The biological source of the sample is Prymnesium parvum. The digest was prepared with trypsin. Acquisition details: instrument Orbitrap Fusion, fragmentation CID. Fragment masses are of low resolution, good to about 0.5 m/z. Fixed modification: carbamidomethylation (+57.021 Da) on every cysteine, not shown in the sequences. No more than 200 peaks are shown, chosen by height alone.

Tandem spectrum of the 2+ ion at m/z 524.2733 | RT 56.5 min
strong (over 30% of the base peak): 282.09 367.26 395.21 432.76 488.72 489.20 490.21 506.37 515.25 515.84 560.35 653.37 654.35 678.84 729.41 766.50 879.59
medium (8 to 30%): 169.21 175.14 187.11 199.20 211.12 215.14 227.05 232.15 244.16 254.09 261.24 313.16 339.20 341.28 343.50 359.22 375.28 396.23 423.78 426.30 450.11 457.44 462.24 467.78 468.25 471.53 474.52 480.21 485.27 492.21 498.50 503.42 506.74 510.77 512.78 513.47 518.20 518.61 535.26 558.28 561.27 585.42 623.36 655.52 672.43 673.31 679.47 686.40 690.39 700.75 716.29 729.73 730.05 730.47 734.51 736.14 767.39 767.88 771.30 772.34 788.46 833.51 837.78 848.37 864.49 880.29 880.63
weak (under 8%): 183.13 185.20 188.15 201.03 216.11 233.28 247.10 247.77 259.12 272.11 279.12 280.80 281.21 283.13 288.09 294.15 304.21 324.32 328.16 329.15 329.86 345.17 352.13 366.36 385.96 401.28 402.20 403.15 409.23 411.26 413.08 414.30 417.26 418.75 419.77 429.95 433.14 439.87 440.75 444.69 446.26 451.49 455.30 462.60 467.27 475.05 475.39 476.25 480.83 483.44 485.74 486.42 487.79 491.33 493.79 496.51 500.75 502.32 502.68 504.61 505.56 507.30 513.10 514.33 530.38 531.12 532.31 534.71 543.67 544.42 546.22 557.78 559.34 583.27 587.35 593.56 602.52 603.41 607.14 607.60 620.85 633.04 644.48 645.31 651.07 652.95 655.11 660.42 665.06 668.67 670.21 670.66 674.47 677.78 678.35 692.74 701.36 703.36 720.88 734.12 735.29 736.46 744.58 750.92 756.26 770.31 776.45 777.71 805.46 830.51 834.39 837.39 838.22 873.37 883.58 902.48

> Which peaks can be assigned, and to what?
y1	175.14
y2	304.21
y3	375.28
y4	490.21
y5	653.37
y6	766.50
y7	879.59
y8 2+	489.20
b2	169.21
b3	282.09
b4	395.21
b5	558.28
b6	673.31
b8	873.37
a3	254.09
precursor-H2O 2+	515.25
b4 13C	396.23
y4 13C	491.33
b5 13C	559.34
y5 13C	654.35
b6 13C	674.47
y6 13C	767.39

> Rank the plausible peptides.
#1 APLLYDAER, 99%

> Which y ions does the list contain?
y1, y2, y3, y4, y5, y6, y7 and y8.

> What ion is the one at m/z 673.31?
m/z 673.31, ion b6, the first 6 residues (APLLYD), charge 1+.